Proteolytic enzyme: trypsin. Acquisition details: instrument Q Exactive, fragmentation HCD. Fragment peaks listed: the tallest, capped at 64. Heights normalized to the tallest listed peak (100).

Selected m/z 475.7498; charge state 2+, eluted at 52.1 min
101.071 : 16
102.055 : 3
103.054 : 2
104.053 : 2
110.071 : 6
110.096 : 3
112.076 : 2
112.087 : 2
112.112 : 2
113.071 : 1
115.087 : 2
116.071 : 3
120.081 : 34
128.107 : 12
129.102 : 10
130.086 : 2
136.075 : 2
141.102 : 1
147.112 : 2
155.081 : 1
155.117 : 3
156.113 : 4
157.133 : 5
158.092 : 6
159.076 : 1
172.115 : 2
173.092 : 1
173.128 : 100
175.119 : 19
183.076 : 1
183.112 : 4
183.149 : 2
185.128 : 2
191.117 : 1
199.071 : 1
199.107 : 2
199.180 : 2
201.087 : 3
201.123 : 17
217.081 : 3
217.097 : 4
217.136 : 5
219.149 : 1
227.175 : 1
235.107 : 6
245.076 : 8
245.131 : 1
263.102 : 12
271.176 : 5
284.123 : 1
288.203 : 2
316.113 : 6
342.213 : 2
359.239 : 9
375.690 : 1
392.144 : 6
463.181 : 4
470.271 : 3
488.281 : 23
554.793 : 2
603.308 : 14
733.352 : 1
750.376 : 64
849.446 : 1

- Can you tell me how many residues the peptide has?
  Its length is 8 residues.

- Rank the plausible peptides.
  {"TVFDEAIR": "firm, 99%"}

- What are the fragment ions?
  102.055 (imm. E), 112.087 (imm. R-NH3), 120.081 (imm. F), 157.133 (internal-AI-CO), 158.092 (y1-NH3), 173.092 (internal-EA-CO), 173.128 (a2), 175.119 (y1), 183.076 (internal-EA-H2O), 183.112 (b2-H2O), 185.128 (internal-AI), 201.087 (internal-EA), 201.123 (b2), 217.081 (internal-DE-CO), 235.107 (internal-FD-CO), 245.076 (internal-DE), 263.102 (internal-FD), 271.176 (y2-NH3), 288.203 (y2), 316.113 (internal-DEA), 342.213 (y3-NH3), 359.239 (y3), 375.690 (y6++), 392.144 (internal-FDE), 463.181 (internal-FDEA), 470.271 (y4-H2O), 488.281 (y4), 603.308 (y5), 733.352 (y6-NH3), 750.376 (y6), 849.446 (y7)

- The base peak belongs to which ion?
  m/z 173.128 is labelled a2, which refers to the first 2 residues (TV), charge 1+, minus CO.

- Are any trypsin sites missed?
  None were missed.

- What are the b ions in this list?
  b2.

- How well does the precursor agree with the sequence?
  The mass error is -1.9 ppm, as the calculated m/z is 475.7507.